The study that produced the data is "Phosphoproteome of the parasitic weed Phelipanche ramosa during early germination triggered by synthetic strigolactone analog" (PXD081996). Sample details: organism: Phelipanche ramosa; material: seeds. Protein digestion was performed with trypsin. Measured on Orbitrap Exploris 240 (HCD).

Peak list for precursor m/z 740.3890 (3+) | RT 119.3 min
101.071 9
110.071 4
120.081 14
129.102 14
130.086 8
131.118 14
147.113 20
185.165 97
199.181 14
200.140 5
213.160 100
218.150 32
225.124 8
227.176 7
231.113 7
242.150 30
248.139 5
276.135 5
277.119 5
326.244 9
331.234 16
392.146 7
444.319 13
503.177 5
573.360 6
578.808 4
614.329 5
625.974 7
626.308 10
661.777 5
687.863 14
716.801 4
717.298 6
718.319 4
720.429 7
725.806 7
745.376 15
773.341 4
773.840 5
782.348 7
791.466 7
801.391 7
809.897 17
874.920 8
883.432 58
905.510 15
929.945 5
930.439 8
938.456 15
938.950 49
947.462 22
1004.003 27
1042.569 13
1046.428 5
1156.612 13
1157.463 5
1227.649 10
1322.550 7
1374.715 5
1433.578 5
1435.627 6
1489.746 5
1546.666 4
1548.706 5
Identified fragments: none made
Likeliest peptide: no peptide assigned
Observed mass: 2218.145 Da